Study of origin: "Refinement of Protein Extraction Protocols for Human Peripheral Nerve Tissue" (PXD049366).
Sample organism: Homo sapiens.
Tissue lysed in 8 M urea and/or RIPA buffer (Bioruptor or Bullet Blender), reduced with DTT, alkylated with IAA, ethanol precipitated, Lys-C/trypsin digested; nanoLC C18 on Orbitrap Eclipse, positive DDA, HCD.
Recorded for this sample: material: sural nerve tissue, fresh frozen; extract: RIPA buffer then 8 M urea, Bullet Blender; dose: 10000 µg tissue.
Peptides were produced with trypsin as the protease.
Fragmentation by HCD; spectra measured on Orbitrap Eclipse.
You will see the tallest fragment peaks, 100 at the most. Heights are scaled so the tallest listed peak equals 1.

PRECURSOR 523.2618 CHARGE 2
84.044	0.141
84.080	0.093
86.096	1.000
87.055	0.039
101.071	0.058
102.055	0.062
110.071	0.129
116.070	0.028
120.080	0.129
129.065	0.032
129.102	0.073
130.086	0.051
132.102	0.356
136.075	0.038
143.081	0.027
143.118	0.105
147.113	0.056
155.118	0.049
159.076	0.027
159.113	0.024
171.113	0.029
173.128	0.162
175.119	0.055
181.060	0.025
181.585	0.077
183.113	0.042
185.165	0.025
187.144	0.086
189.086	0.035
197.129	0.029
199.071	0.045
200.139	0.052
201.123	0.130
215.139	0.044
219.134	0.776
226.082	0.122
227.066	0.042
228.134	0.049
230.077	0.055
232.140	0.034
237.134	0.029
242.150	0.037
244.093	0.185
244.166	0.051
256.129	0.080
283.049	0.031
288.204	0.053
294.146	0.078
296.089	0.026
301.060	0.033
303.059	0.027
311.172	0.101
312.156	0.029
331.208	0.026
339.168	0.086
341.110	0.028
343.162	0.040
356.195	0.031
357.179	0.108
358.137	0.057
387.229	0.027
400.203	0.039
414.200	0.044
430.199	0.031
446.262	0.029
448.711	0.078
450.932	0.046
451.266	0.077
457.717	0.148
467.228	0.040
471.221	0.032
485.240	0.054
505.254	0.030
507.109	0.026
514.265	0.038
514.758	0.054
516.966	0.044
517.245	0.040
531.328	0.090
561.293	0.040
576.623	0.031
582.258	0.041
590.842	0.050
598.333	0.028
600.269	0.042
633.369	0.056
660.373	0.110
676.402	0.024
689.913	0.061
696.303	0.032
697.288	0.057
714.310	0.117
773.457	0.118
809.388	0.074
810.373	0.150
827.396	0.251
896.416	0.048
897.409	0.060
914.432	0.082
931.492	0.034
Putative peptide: ENIQDNISL
Match probability: 0.99
Modified residues: none
Monoisotopic mass: 1044.5088 Da
Explained intensity: 58%
Backbone bonds with an ion: 7 of 8
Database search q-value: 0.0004
Organism: Homo sapiens
Neutral mass: 1044.509 Da
Peptide ends: one end was not made by the enzyme
Order taken from the database: E1-N2
Peak assignments: 84.04 [imm E-18], 86.10 [imm L/I], 87.06 [imm N], 101.07 [imm Q], 102.06 [a1], 132.10 [y1], 200.14 [NI-28 internal], 201.12 [y2-18], 219.13 [y2], 226.08 [b2-18], 227.07 [b2-17], 228.13 [NI internal], 230.08 [DN internal], 242.15 [IQ internal], 244.09 [b2], 339.17 [b3-18], 343.16 [DNI internal], 356.20 [NIQ internal], 357.18 [b3], 358.14 [QDN internal], 430.20 [DNIS internal], 446.26 [y4], 467.23 [b4-18], 471.22 [NIQD internal], 485.24 [b4], 514.27 [parent-18^2], 514.76 [parent-17^2], 561.29 [y5], 582.26 [b5-18], 600.27 [b5], 696.30 [b6-18], 697.29 [b6-17], 714.31 [b6], 809.39 [b7-18], 810.37 [b7-17], 827.40 [b7], 896.42 [b8-18], 897.41 [b8-17], 914.43 [b8]